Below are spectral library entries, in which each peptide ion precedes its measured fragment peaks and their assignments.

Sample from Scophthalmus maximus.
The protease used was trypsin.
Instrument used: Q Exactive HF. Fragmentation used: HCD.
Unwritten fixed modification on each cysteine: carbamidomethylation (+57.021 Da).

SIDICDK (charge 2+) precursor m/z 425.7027
110.071 52
120.081 84
128.107 31
129.102 90 y1-18
130.086 72 y1-17
133.043 65 Imm-C(cam)
136.076 144
141.102 31
143.118 83
147.113 76 y1
159.092 34
169.097 47
173.129 999 a2
175.119 58
187.108 61
187.144 39
201.124 155 b2
213.087 26
215.104 37
229.118 37 int ID
253.627 31
262.140 84 y2
276.065 54 int CD
295.664 29
306.158 31
317.674 80
318.174 172
342.129 26
377.198 133
378.196 30
409.210 34
422.171 190 y3
490.282 58
535.254 92 y4
537.284 33
538.290 35
591.329 81
634.342 64
635.341 124
650.281 644 y5
Chance of being right: 0.99

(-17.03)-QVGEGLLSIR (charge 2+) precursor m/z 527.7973
120.081 147
136.076 529
143.118 71
159.076 88 int GE-28
170.045 73
173.128 101 int LS-28
175.119 264 y1
183.113 183 a2
187.071 541 int GE
201.124 65 int LS
211.108 103 b2
239.115 66
244.093 544 int GEG
249.160 451
277.154 129
288.203 97 y2
352.199 91
360.191 70
375.235 540 y3
397.172 63 b4
397.714 69
413.744 61 y8-18^2
436.183 67 b5-18
454.193 264 b5
488.320 732 y4
506.307 105
539.283 65
577.345 299
601.403 180 y5
658.424 999 y6
676.410 146
739.384 92
740.380 118
777.462 577
787.460 64 y7
844.491 72 y8
890.546 63
921.489 62
922.490 250
940.510 87
Chance of being right: 0.99

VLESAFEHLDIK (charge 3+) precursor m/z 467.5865
110.071 130 Imm-H
120.081 459 Imm-F
129.102 571 y1-18
130.086 169 y1-17
136.076 208
143.118 110
147.113 588 y1
175.119 87
183.148 146
185.165 999 a2
189.087 86
199.072 82
199.181 102
213.160 352 b2
215.139 311 int LE-28
225.961 93
231.097 90
243.135 208 int LE
260.197 752 y2
270.109 82
283.145 136
366.179 111 int HLD
410.725 142
423.230 83
487.267 142
530.275 265 y9^2
553.335 88
585.791 300 y10-18^2
594.804 173 y10^2
625.371 195 y5
651.348 147 y11^2
713.315 103
754.416 154 y6
800.354 145
901.481 203 y7
911.396 262
929.408 217
972.519 142 y8
1042.491 102
1059.539 289 y9
Chance of being right: 0.99

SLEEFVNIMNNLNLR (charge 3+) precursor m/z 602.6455
120.081 229 Imm-F
173.128 784 a2
175.119 123 y1
200.139 118 int NI-28
201.123 296 b2
214.119 93 int VN
219.149 69
227.139 57
228.135 62 int NI
259.091 104 int EE
277.119 51 int EF
330.165 71 b3
361.187 66 int FVN
388.151 58 int EEF-18
402.245 190 y3
406.160 95 int EEF
459.215 123
515.329 172 y4
572.319 101
588.271 62 b5-18
606.276 147 b5
629.372 273 y5
687.337 79 b6-18
705.345 127 b6
726.393 148 y6-17
727.386 70
743.416 999 y6
801.378 50 b7-18
802.365 53 b7-17
819.385 114 b7
857.427 136 y7-17
874.455 702 y7
876.448 102
885.434 83
932.469 118 b8
933.491 60
979.540 63
987.540 89 y8
1084.560 59 y9-17
1101.573 114 y9
Chance of being right: 0.99

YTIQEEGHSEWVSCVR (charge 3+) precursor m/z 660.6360
110.072 121 Imm-H
120.081 253
129.103 302
130.086 125
136.075 999 Imm-Y
147.113 143
175.120 174 y1
187.144 134 int TI-28
192.103 211
207.115 107
215.139 96 int TI
225.974 145
237.124 444 a2
247.109 186 b2-18
251.152 153
265.118 373 b2
360.193 131 b3-18
485.307 101
521.254 309 y4
592.296 97
609.283 118
620.317 198 y5
640.313 131
655.309 153
728.832 237 y12-18^2
737.833 214 y12^2
784.346 131
792.850 288 y13-18^2
793.349 656 y13-17^2
801.857 275 y13^2
806.415 164 y6
854.396 96
858.404 347 y14^2
858.893 353
900.412 157 y15-17^2
908.922 180 y15^2
935.441 163 y7
1022.492 246 y8
1071.639 92
1217.545 102
Chance of being right: 0.99